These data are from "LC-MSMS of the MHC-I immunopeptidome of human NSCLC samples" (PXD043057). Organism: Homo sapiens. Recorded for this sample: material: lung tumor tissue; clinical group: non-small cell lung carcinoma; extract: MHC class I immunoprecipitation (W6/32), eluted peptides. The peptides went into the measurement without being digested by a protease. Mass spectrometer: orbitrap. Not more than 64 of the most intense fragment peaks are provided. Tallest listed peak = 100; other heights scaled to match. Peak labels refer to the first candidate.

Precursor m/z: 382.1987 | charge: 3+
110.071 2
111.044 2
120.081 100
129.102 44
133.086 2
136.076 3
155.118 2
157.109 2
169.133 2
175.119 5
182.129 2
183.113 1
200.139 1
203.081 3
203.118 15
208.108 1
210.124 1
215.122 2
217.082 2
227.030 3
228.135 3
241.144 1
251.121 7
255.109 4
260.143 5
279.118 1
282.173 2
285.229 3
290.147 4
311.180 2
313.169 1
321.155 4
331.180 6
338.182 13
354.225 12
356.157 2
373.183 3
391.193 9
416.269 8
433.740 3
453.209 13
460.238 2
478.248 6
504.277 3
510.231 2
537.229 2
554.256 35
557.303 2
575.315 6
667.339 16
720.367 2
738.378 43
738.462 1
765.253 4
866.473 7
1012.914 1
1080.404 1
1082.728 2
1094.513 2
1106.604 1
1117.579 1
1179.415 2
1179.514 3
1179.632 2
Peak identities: 338.182 = y2 +RY; 453.209 = y3 +D; 554.256 = y4 +T; 667.339 = y5 +I; 738.378 = y6 +A; 866.473 = y7 +K; 433.740 = y7^2; 279.118 = b2 +FM; 478.248 = b4 +KA; 321.155 = y2-NH3; 537.229 = y4-NH3; 720.367 = y6-H2O; 460.238 = b4-H2O; 251.121 = a2; 200.139 = KA internal; 217.082 = TD internal; 260.143 = MK internal; 331.180 = MKA internal; 373.183 = TDR internal; 120.081 = imm(F); 136.076 = imm(Y)
Interpretation: FMKAITDRY
Conf.: 99%
Could also be: -
Chemical formula: C52H81N13O14S; Error: -0.3 ppm; Explained intensity: 61%; Backbone bonds with an ion: 6 of 8; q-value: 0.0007; Protein match: NAD-dependent malic enzyme, mitochondrial (ME2, P23368); Position in protein: 238-246; Observed mass: 1143.574 Da; Order not fixed by the main ion series: F1-M2, R8-Y9